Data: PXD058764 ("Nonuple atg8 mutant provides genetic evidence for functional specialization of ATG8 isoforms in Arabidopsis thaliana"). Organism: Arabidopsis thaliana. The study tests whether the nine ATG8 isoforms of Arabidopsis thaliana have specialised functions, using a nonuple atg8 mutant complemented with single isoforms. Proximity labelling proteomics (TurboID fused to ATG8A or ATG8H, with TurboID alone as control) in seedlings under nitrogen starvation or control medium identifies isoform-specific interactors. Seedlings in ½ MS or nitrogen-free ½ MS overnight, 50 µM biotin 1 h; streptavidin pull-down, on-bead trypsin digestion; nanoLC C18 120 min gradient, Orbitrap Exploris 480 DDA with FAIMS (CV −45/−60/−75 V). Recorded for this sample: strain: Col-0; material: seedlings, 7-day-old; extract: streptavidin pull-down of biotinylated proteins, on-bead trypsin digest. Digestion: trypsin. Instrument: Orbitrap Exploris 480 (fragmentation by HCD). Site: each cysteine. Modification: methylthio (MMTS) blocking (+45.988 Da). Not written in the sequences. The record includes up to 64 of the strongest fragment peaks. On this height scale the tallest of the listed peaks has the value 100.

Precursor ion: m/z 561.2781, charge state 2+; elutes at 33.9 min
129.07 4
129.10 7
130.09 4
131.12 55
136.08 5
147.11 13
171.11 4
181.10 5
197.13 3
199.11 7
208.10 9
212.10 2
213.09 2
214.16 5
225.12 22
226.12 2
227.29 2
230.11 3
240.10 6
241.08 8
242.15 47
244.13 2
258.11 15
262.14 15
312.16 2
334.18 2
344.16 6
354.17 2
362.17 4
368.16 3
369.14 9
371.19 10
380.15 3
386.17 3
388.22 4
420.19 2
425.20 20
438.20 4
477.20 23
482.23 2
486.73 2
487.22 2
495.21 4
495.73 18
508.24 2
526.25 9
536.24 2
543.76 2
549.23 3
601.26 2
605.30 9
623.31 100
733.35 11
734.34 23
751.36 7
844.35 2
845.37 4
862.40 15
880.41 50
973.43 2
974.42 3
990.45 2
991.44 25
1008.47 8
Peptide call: LQEQPTYDK
Estimated probability: 99%
Other candidates: -
Modified residues: none; Calculated monoisotopic mass: 1120.5401 Da; Mass error: +1.4 ppm; Explained intensity: 80%; Neutral mass: 1120.542 Da; Order not shown by the fragments: none
Peak identities: {"147.11": "y1", "262.14": "y2", "425.20": "y3", "526.25": "y4", "623.31": "y5", "312.16": "y5++", "751.36": "y6", "880.41": "y7", "1008.47": "y8", "242.15": "b2", "371.19": "b3", "129.10": "y1-H2O", "130.09": "y1-NH3", "244.13": "y2-H2O", "508.24": "y4-H2O", "605.30": "y5-H2O", "733.35": "y6-H2O", "734.34": "y6-NH3", "862.40": "y7-H2O", "990.45": "y8-H2O", "991.44": "y8-NH3", "495.73": "y8-H2O++", "225.12": "b2-NH3", "354.17": "b3-NH3", "482.23": "b4-NH3", "214.16": "a2", "171.11": "internal PT-CO", "181.10": "internal PT-H2O", "199.11": "internal PT", "226.12": "internal QP", "230.11": "internal QE-CO", "240.10": "internal QE-H2O", "258.11": "internal QE", "344.16": "internal PTY-H2O", "362.17": "internal PTY", "368.16": "internal QEQ-H2O", "380.15": "internal TYD", "386.17": "internal QEQ", "477.20": "internal PTYD", "136.08": "immonium Y"}